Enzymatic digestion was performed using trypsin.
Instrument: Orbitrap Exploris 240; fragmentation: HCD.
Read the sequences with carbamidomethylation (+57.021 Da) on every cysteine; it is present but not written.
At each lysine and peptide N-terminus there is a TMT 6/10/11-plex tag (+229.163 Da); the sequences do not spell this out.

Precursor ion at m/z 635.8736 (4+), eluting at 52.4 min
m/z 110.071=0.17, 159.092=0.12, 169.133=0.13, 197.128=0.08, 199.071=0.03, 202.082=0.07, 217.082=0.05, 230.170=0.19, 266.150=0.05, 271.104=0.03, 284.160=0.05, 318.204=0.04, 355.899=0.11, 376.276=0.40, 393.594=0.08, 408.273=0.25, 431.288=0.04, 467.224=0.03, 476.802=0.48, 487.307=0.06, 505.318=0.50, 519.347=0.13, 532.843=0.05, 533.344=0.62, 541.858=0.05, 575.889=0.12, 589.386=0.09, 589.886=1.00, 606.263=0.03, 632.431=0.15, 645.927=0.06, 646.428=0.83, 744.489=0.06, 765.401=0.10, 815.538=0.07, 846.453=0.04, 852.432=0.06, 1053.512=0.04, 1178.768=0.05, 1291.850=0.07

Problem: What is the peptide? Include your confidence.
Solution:
#1 LKDHLLIPVSNSEMEK, very strong, 99%

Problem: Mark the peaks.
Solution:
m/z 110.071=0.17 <imm. H>, 159.092=0.12 <?>, 169.133=0.13 <internal PV-CO>, 197.128=0.08 <internal PV>, 199.071=0.03 <internal SE-H2O>, 202.082=0.07 <internal SN>, 217.082=0.05 <internal SE>, 230.170=0.19 <whole tag>, 266.150=0.05 <internal PVS-H2O>, 271.104=0.03 <?>, 284.160=0.05 <internal PVS>, 318.204=0.04 <b4+++>, 355.899=0.11 <b5+++>, 376.276=0.40 <y1+>, 393.594=0.08 <b6+++>, 408.273=0.25 <b3++>, 431.288=0.04 <b7+++>, 467.224=0.03 <?>, 476.802=0.48 <b4++>, 487.307=0.06 <y2-H2O+>, 505.318=0.50 <y2+>, 519.347=0.13 <?>, 532.843=0.05 <?>, 533.344=0.62 <b5++>, 541.858=0.05 <?>, 575.889=0.12 <?>, 589.386=0.09 <?>, 589.886=1.00 <b6++>, 606.263=0.03 <?>, 632.431=0.15 <?>, 645.927=0.06 <?>, 646.428=0.83 <b7++>, 744.489=0.06 <b9++>, 765.401=0.10 <y4+>, 815.538=0.07 <b3+>, 846.453=0.04 <?>, 852.432=0.06 <y5+>, 1053.512=0.04 <y7+>, 1178.768=0.05 <b6+>, 1291.850=0.07 <b7+>

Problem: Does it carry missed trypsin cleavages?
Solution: n = 1; after K2.